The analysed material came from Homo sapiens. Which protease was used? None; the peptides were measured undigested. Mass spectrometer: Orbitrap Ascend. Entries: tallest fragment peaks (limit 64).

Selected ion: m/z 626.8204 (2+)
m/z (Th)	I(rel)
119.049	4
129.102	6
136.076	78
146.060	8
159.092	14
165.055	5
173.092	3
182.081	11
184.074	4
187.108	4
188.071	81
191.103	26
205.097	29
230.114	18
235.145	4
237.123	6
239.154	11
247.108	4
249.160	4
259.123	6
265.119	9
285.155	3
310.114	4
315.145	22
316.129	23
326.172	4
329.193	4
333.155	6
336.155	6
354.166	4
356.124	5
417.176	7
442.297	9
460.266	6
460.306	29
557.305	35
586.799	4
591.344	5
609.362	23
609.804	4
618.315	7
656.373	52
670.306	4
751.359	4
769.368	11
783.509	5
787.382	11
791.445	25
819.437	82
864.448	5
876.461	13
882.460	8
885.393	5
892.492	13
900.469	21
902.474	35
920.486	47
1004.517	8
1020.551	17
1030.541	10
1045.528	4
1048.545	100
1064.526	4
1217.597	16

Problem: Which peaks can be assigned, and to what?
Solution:
1048.545	b9+
819.437	b7+
136.076	imm Y
656.373	b6+
920.486	b8+
557.305	b5+
902.474	b8-H2O+
205.097	y1+
791.445	a7+
316.129	y2-NH3+
315.145	y2-H2O+
230.114	int TQ
1020.551	a9+
159.092	imm W
892.492	a8+
1030.541	b9-H2O+
265.119	int YT
417.176	y3-NH3+
237.123	int YT-CO
333.155	y2+
247.108	int YT-H2O
329.193	b3+
173.092	b2+

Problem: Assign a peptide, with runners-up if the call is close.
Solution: TARLDVYTQW, probability 0.99

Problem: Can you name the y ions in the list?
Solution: y1 and y2.